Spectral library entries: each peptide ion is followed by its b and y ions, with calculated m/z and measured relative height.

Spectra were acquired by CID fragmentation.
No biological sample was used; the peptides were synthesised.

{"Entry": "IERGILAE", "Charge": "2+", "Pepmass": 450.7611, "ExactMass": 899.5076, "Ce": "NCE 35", "x": [682.425,753.462,219.098,148.060,569.341,332.182,377.235,658.388,243.134,399.235,787.431], "intensity": [999,975,560,390,390,171,122,122,49,49,24], "ion": ["b6","b7","y2","y1","b5","y3","b7 2+","y6","b2","b3","y7"]}

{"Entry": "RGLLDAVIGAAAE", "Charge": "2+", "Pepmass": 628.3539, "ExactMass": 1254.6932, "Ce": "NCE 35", "x": [519.309,555.325,483.790,838.515,725.430,966.573,1037.610,531.277,816.410,418.193,219.098,448.272,290.135,895.536,1108.647,419.761,361.172,440.298], "intensity": [999,500,350,290,240,240,230,170,160,100,60,60,50,50,50,30,10,10], "ion": ["b11 2+","b5","b10 2+","b8","b7","b10","b11","y6","y9","y5","y2","b9 2+","y3","b9","b12","b8 2+","y4","b4"]}

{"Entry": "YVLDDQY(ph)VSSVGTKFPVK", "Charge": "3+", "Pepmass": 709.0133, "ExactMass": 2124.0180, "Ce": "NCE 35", "x": [875.535,931.950,817.895,263.139,776.466,760.381,490.302,376.223,491.250,696.352,981.485,343.234,618.397,525.303,574.837,962.567,1049.599,481.787,606.277,977.365,989.964,388.737,438.271,719.445,734.336,1076.434], "intensity": [999,899,390,270,120,80,60,50,50,50,50,40,40,30,30,30,30,20,20,20,20,10,10,10,10,10], "ion": ["y8","y16 2+","y14 2+","b2","y7","y13 2+","y4","b3","b4","y12 2+","y17 2+","y3","y5","y10 2+","y11 2+","y9","y10","y9 2+","b5","b7","b17 2+","y7 2+","y8 2+","y6","b6","b8"]}

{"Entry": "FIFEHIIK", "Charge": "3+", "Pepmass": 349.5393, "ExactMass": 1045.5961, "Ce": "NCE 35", "x": [393.729,394.211,261.160,450.753,510.340,320.195,260.197,337.668,147.113,255.674,373.281,639.382], "intensity": [999,480,150,150,40,30,20,20,10,10,10,10], "ion": ["y6 2+","b6 2+","b2","b7 2+","y4","y5 2+","y2","b5 2+","y1","y4 2+","y3","y5"]}

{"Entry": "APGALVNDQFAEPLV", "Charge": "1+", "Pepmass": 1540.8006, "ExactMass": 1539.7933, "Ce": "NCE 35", "x": [1213.585,1423.722,1013.505,1084.542,738.378,1372.711,866.437,1032.500,1310.638,623.351,803.430,1469.763], "intensity": [999,200,130,110,80,60,40,30,30,20,20,10], "ion": ["b12","b14","b10","b11","b8","y13","b9","y9","b13","b7","y7","y14"]}

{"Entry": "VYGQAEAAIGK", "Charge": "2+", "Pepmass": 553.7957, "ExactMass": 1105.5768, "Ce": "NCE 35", "x": [844.452,659.372,504.261,263.139,903.457,588.335,448.219,204.134,519.256,787.431,317.218,388.255,459.293,790.373,1007.516,719.336,320.160,960.479,294.671,648.299,422.730], "intensity": [999,280,270,210,180,130,100,70,70,70,60,60,60,60,60,40,30,30,20,20,10], "ion": ["y9","y7","y10 2+","b2","b9","y6","b4","y2","b5","y8","y3","y4","y5","b8","y10","b7","b3","b10","y6 2+","b6","y9 2+"]}

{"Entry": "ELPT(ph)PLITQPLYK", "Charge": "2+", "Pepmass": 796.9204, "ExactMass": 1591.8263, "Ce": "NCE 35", "x": [675.857,749.419,627.331,520.313,1072.640,1073.528,862.503,648.372,521.201,732.399,310.176,536.824,975.587,731.338,1350.707], "intensity": [999,290,230,150,90,70,60,50,40,30,20,20,20,10,10], "ion": ["y11 2+","y6","y10 2+","y4","y9","b9","y7","y5","b4","y12 2+","y2","y9 2+","y8","b6","y11"]}

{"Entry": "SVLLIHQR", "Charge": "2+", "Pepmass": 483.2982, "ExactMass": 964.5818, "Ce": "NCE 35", "x": [390.248,553.320,440.236,666.405,300.192,779.489,413.276,303.178,663.419,187.108,333.706,526.360,277.164,791.477,175.119,396.242], "intensity": [999,589,569,440,330,260,230,190,140,130,130,70,50,50,30,30], "ion": ["y6 2+","y4","y3","y5","b3","y6","b4","y2","b6","b2","y5 2+","b5","y4 2+","b7","y1","b7 2+"]}

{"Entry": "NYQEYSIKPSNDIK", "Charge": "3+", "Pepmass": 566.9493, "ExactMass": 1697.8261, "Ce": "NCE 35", "x": [711.367,647.338,673.352,582.817,792.899,720.326,260.197,278.114,501.285,401.227,188.116,406.172,535.215,337.179,513.748,898.394], "intensity": [999,220,90,80,80,70,60,60,40,30,20,20,20,10,10,10], "ion": ["y12 2+","y11 2+","y6","y10 2+","y13 2+","b12 2+","y2","b2","y9 2+","y7 2+","y3 2+","b3","b4","y6 2+","b8 2+","b7"]}

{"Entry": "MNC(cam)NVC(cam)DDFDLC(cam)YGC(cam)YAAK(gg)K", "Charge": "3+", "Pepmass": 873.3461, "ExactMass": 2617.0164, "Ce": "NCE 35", "x": [1186.974,1000.403,911.440,619.233,1106.958,1074.504,920.387,1243.995,1049.937,1234.534,617.771,694.388,460.288,1271.413,389.251,531.325,731.826,854.419,674.313,1236.463,537.755,805.361,406.121,520.164,862.874,1009.317,1347.618,1384.497,779.263,894.290,1156.386,456.224,1462.645,1544.527,427.713,246.091,1609.714,1707.591], "intensity": [999,749,539,370,350,330,310,220,190,190,180,170,150,150,140,140,140,140,130,120,90,90,80,60,60,60,60,60,50,50,50,40,40,40,20,10,10,10], "ion": ["y18 2+","y15 2+","y7","b5","y17 2+","y8","y14 2+","y19 2+","y16 2+","y9","y9 2+","y5","y3","b10","y2","y4","y11 2+","y6","y10 2+","b19 2+","y8 2+","y12 2+","b3","b4","y13 2+","b8","y10","b11","b6","b7","b9","y7 2+","y11","b12","y6 2+","b2","y12","b13"]}

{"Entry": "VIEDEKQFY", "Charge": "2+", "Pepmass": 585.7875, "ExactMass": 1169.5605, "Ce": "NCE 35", "x": [958.415,989.494,842.425,495.251,213.160,829.373,329.150,182.081,714.367,457.208,342.202,479.711,536.253,293.155,1071.499,421.716,357.676], "intensity": [999,729,330,320,280,270,250,200,160,110,90,70,60,30,30,20,10], "ion": ["y7","b8","b7","b8 2+","b2","y6","y2","y1","b6","y3","b3","y7 2+","y8 2+","y4 2+","y8","b7 2+","y5 2+"]}

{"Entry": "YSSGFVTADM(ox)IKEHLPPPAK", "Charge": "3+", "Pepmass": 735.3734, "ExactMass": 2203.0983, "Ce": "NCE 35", "x": [977.509,831.948,723.334,782.414,1021.025,509.308,905.482,848.406,638.858,933.993,1029.504,622.392,542.225,696.371,395.156,641.293,251.103,412.255,928.405,508.798,896.932,945.459,565.340,759.451,315.203,444.751,791.864,888.494,311.700,380.229,742.341,993.985,1129.673,1188.524,338.135,1075.440,1445.662], "intensity": [999,759,659,639,400,310,280,230,190,150,130,120,110,110,80,80,70,70,70,60,60,60,50,50,40,40,40,30,20,20,20,20,20,20,10,10,10], "ion": ["y18 2+","y15 2+","b13 2+","y14 2+","y19 2+","y5","y16 2+","b15 2+","y11 2+","y17 2+","b19 2+","y6","b5","y12 2+","b4","b6","b2","y4","b9","y9 2+","b16 2+","b17 2+","y10 2+","y7","y3","y8 2+","b14 2+","y8","y6 2+","y7 2+","b7","b18 2+","y10","b11","b3","b10","b13"]}